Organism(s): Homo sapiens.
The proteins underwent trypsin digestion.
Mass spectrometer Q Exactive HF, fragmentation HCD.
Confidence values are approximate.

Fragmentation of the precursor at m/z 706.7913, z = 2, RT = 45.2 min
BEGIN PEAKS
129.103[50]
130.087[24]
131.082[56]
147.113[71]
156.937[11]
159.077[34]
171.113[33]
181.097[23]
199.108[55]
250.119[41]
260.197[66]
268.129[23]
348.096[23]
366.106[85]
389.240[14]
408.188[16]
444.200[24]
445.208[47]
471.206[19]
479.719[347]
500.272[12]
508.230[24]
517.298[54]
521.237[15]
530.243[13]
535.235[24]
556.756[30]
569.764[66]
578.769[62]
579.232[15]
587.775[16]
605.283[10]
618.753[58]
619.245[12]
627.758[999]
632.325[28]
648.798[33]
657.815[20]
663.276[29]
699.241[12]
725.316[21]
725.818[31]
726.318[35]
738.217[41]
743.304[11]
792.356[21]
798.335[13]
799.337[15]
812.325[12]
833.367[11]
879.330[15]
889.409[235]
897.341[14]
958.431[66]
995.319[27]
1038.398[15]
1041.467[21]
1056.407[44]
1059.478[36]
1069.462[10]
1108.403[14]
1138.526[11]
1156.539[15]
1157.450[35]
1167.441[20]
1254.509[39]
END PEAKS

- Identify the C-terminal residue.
  Lysine (K)

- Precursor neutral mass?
  1411.568 Da. Working: subtract the proton mass 1.00728 from the m/z, then multiply by 2.

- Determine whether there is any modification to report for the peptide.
  Yes. Modification(s): phosphorylation on S5 and carbamidomethylation on C7.

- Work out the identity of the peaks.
  y1 (147.11), y2 (260.20), y3 (389.24), y4 (517.30), y5 (632.33), y6 (792.36), y7 (889.41), y7++ (445.21), y8 (1056.41), y9 (1157.45), y9++ (579.23), y10 (1254.51), y10++ (627.76), y11++ (663.28), b2 (159.08), y1-H2O (129.10), y1-NH3 (130.09), y4-NH3 (500.27), y8-H3PO4 (958.43), y8-H2O (1038.40), y8-H3PO4++ (479.72), y9-H3PO4 (1059.48), y9-H3PO4++ (530.24), y10-H3PO4 (1156.54), y10-H3PO4++ (578.77), y10-H2O++ (618.75), y10-NH3++ (619.25), a2 (131.08), int(PT-CO) (171.11), int(PT-H2O) (181.10), int(PT) (199.11), int(PTS(ph)-H2O) (348.10), int(PTS(ph)) (366.11), int(PTS(ph)PC(cam)D) (738.22), int(PC(cam)DQEI) (743.30)

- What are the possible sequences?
  SAPTS(ph)PC(cam)DQEIK (very strong)

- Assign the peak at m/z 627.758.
  Peak m/z 627.758 -> y10++: the last 10 residues (PTSPCDQEIK), charge 2+.